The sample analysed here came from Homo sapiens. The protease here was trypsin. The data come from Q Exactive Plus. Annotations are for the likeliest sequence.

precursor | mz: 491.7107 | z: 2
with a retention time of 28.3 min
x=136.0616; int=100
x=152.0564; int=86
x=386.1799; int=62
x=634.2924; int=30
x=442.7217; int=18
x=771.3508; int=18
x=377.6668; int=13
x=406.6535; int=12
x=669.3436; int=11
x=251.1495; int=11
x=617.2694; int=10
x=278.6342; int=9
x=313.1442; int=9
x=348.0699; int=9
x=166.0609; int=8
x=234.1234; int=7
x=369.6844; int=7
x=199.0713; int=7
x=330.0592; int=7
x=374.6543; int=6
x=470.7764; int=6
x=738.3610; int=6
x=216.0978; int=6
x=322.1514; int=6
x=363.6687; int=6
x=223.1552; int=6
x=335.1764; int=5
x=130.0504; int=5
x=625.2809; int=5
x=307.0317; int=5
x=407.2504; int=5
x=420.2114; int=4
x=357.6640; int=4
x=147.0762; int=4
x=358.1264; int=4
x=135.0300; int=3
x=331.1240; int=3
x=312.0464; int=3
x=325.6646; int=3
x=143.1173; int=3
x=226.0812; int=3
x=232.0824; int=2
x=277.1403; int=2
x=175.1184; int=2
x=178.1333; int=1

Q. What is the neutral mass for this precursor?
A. 981.407 Da, where the mass equals 2 times (m/z − 1.00728).

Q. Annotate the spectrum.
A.
ion	m/z
y1-NH3	130.05
y1	147.08
y2-H3PO4	216.10
a2	223.16
b2	251.15
y3-H3PO4	331.12
b5 2+	335.18
y5-NH3 2+	358.13
b6-H3PO4 2+	369.68
y6-H3PO4 2+	386.18
b3	407.25
p-H3PO4 2+	442.72
y5-H3PO4	634.29
b5	669.34
b6-H3PO4	738.36
y6-H3PO4	771.35

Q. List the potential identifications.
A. LHRFDS[Phospho]Q (confidence 0.99)

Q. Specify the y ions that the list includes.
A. y1.

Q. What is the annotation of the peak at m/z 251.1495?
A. The m/z 251.1495 peak is b2, meaning the first 2 residues (LH), charge 1+.